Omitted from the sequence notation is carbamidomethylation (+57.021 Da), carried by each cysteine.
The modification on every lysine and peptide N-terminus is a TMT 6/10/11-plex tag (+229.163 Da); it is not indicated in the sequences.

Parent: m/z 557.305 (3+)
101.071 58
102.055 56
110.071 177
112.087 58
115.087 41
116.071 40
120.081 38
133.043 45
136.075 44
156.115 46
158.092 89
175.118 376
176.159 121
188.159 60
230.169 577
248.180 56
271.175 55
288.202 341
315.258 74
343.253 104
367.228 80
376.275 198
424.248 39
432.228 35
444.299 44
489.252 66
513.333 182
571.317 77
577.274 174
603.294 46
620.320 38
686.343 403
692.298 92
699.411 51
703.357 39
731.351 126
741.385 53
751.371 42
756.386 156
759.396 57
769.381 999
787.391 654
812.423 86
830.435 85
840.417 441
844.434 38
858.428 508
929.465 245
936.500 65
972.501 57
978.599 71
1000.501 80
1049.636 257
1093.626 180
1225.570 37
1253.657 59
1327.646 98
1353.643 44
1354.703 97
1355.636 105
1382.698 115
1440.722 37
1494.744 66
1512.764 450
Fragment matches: 175.118 (y1); 288.202 (y2); 577.274 (y4); 692.298 (y5); 1327.646 (y8); 343.253 (b1); 978.599 (b4); 1093.626 (b5); 1253.657 (b6); 1382.698 (b7); 158.092 (y1-NH3); 271.175 (y2-NH3); 315.258 (a1); 1354.703 (a7); 102.055 (Imm-E); 112.087 (Imm-R-NH3); 133.043 (Imm-C(cam)); 136.075 (Imm-Y); 230.169 (tag ion)
Possible identities:
- IYKDDCELR (0.99)
Modifications: only the fixed ones
Molecular formula: C67[13C]8H122N16[15N]2O22S
Share of listed intensity explained: 29%
Bond coverage: 6 of 8
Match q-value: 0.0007
From protein: Kazal-like domain-containing protein (NEMVEDRAFT_v1g113718, A7SCV7)
Residues: 176-184
Protein's organism: Nematostella vectensis
Stretches of unproven order: Y2-D4

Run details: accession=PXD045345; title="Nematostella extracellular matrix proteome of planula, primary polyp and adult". The sample originates from Nematostella vectensis. Conditions of this sample: material: decellularized mesoglea (extracellular matrix). Proteins were proteolysed with trypsin. The instrument used was Q Exactive.